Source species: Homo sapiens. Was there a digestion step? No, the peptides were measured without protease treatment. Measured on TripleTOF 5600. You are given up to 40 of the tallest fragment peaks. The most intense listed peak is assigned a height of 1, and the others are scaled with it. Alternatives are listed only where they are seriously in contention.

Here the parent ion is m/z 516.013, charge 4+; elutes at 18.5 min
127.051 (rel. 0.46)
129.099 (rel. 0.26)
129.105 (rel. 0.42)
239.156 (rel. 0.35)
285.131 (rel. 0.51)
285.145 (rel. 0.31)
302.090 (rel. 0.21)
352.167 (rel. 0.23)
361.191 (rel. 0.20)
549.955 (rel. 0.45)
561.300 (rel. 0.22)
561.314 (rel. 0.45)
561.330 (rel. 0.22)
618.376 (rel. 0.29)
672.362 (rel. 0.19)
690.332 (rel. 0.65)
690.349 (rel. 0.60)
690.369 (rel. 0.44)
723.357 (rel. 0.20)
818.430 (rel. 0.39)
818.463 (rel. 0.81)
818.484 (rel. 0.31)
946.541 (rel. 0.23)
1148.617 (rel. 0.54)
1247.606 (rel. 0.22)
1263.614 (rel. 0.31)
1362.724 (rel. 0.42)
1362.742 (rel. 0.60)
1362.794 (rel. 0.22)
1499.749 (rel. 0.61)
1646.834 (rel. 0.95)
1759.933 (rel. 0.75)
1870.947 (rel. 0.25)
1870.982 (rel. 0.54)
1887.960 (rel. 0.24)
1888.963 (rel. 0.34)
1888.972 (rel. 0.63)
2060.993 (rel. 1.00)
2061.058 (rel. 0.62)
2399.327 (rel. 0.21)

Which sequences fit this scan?
1) GDEIFHVDMAKKETVWR	very strong, 99%

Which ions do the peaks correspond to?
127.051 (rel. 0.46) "?"
129.099 (rel. 0.26) "?"
129.105 (rel. 0.42) "?"
239.156 (rel. 0.35) "?"
285.131 (rel. 0.51) "FH internal"
285.145 (rel. 0.31) "?"
302.090 (rel. 0.21) "b3"
352.167 (rel. 0.23) "?"
361.191 (rel. 0.20) "y2"
549.955 (rel. 0.45) "?"
561.300 (rel. 0.22) "?"
561.314 (rel. 0.45) "y4"
561.330 (rel. 0.22) "?"
618.376 (rel. 0.29) "?"
672.362 (rel. 0.19) "y5-H2O"
690.332 (rel. 0.65) "?"
690.349 (rel. 0.60) "y5"
690.369 (rel. 0.44) "?"
723.357 (rel. 0.20) "?"
818.430 (rel. 0.39) "?"
818.463 (rel. 0.81) "y6"
818.484 (rel. 0.31) "?"
946.541 (rel. 0.23) "y7"
1148.617 (rel. 0.54) "y9"
1247.606 (rel. 0.22) "?"
1263.614 (rel. 0.31) "y10"
1362.724 (rel. 0.42) "y11"
1362.742 (rel. 0.60) "?"
1362.794 (rel. 0.22) "?"
1499.749 (rel. 0.61) "y12"
1646.834 (rel. 0.95) "y13"
1759.933 (rel. 0.75) "y14"
1870.947 (rel. 0.25) "y15-H2O"
1870.982 (rel. 0.54) "?"
1887.960 (rel. 0.24) "?"
1888.963 (rel. 0.34) "?"
1888.972 (rel. 0.63) "y15"
2060.993 (rel. 1.00) "prec"
2061.058 (rel. 0.62) "?"
2399.327 (rel. 0.21) "?"

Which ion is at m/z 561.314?
Assignment for m/z 561.314: y4, i.e. the last 4 residues (TVWR), charge 1+.

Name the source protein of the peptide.
HLA class II histocompatibility antigen, DR alpha chain (HLA-DRA, P01903), residues 53 to 69.

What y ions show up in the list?
y2, y4, y5, y6, y7, y9, y10, y11, y12, y13, y14 and y15.

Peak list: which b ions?
b3.